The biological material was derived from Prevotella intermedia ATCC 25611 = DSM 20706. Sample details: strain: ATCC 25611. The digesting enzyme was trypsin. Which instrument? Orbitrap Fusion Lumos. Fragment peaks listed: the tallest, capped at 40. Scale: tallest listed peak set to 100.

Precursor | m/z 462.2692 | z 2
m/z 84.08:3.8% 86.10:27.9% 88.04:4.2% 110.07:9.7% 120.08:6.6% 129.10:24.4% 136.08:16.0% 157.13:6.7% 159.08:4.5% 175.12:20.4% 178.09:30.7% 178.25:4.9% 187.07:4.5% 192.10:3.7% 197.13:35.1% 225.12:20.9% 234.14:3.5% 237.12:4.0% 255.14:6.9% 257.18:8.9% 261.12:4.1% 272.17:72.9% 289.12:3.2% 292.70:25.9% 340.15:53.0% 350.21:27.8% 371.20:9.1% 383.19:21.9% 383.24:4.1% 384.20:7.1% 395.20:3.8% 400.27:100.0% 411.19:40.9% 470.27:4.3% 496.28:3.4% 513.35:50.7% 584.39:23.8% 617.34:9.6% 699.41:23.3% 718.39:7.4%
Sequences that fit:
1. (pyro)-QLDAIKPR [99%]
Theoretical neutral mass: 922.5236 Da
Precursor mass error: +0.3 ppm
Bonds covered: 6 of 7
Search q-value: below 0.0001
Precursor neutral mass: 922.524 Da
Order not shown by the fragments: Q1-L2
Peaks accounted for:
m/z 175.12: y1
m/z 272.17: y2
m/z 400.27: y3
m/z 513.35: y4
m/z 257.18: y4^2
m/z 584.39: y5
m/z 292.70: y5^2
m/z 699.41: y6
m/z 350.21: y6^2
m/z 225.12: b2
m/z 340.15: b3
m/z 411.19: b4
m/z 255.14: y2-NH3
m/z 383.24: y3-NH3
m/z 197.13: a2
m/z 383.19: a4
m/z 159.08: DA-CO internal
m/z 187.07: DA internal
m/z 84.08: imm(K-NH3)
m/z 86.10: imm(L/I)
m/z 88.04: imm(D)